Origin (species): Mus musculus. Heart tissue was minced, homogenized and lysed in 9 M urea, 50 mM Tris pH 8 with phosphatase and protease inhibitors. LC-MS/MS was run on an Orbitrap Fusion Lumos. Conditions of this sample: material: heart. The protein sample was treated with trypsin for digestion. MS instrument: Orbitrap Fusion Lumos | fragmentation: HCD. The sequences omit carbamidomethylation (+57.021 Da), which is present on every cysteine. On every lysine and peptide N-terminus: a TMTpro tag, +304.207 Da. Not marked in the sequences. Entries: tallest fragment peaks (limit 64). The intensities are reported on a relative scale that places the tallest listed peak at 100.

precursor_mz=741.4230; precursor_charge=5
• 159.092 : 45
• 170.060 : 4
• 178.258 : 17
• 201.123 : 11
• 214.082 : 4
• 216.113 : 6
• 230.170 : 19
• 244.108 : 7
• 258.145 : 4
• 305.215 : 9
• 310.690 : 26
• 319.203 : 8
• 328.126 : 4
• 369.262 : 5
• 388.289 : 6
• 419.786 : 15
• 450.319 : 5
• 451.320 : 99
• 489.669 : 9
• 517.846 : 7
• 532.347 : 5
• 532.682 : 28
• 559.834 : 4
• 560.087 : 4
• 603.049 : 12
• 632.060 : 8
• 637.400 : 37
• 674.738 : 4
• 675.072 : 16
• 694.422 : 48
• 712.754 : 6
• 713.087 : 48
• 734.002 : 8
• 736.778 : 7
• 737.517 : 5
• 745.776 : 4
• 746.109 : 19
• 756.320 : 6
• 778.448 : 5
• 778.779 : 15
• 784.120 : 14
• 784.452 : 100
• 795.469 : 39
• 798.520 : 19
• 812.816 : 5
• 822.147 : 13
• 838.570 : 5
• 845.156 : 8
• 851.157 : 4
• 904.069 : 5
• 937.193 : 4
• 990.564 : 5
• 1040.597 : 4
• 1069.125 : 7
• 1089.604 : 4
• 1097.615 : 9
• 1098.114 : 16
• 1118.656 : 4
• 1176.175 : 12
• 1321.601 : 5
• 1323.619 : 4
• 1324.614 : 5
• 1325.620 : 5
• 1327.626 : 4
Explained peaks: 159.092 [Imm-W] | 201.123 [internal IS] | 216.113 [internal GW-CO] | 244.108 [internal GW] | 258.145 [internal GVT] | 305.215 [intact tag] | 310.690 [y2-NH3++] | 319.203 [y2++] | 369.262 [b1++] | 419.786 [b2++] | 451.320 [y1] | 489.669 [b5+++] | 517.846 [b4++] | 532.682 [b6+++] | 603.049 [b8+++] | 632.060 [b9+++] | 637.400 [y2] | 675.072 [b10+++] | 694.422 [y3] | 713.087 [b11+++] | 734.002 [b5++] | 737.517 [b1] | 746.109 [b12+++] | 778.448 [y4-NH3] | 784.452 [b13+++] | 795.469 [y4] | 798.520 [b6++] | 822.147 [b14+++] | 838.570 [b2] | 851.157 [b15+++] | 904.069 [b8++] | 937.193 [b19+++] | 990.564 [y7-H2O] | 1069.125 [b11++] | 1118.656 [b12++] | 1176.175 [b13++]
Candidates, best first: {"KTPVKEPNSENVDISSGGGVTGWK": 0.99}
Modifications: only the fixed ones | Elemental formula: C139[13C]28H272N34[15N]8O50 | Mass error: +1.4 ppm | Backbone bonds with an ion: 18 of 23 | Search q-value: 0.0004 | Protein: Ras-related protein Rab-10 (Rab10, P61027)